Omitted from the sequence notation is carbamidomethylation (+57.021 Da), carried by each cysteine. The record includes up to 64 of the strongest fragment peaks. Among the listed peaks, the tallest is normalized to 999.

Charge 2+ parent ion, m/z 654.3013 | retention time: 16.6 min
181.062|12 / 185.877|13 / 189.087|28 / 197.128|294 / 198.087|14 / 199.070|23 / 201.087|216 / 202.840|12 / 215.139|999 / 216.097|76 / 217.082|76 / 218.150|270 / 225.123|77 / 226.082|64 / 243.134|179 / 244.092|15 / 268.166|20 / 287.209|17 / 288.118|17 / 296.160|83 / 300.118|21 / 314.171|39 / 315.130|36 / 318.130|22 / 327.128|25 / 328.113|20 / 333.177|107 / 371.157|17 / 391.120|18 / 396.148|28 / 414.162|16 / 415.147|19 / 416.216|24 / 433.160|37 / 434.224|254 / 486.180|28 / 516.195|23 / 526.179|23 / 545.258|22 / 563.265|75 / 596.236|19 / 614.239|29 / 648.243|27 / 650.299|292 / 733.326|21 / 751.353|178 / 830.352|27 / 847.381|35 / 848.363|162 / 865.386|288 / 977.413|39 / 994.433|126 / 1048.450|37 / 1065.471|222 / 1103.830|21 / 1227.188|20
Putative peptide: EIAENTSETDAK
Match confidence: 99%
Molecular formula: C52H86N14O25
Calculated monoisotopic mass: 1306.5889 Da
Explained intensity: 84%
Backbone bonds with an ion: 9 of 11
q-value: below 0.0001
Source protein: Dynein heavy chain (LMXM_26_1020, E9AY81)
Protein positions: 578-589
Species: Leishmania mexicana
Neutral mass: 1306.588 Da
Marked peaks:
mz,ion
189.087,internal TS
198.087,internal NT-H2O
199.070,internal SE-H2O
201.087,internal AE
215.139,a2
216.097,internal NT
217.082,internal SE
218.150,y2
225.123,b2-H2O
226.082,internal EN-H2O
243.134,b2
244.092,internal EN
288.118,internal TDA
296.160,b3-H2O
300.118,internal TSE-H2O
314.171,b3
315.130,internal AEN
318.130,internal TSE
333.177,y3
416.216,y4-H2O
434.224,y4
545.258,y5-H2O
563.265,y5
650.299,y6
751.353,y7
847.381,y8-H2O
848.363,y8-NH3
865.386,y8
977.413,y9-NH3
994.433,y9
1048.450,y10-NH3
1065.471,y10

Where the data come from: The sample was sourced from Leishmania mexicana MHOM/GT/2001/U1103. Sample details: strain: MHOM/GT/2001/U1103 Cas9 T7; material: flagellar skeletons (axonemes) of promastigotes; genotype: parental (Cas9 T7); extract: detergent- and salt-insoluble flagellar skeleton fraction. The protease here was trypsin. Acquired on Q Exactive with HCD.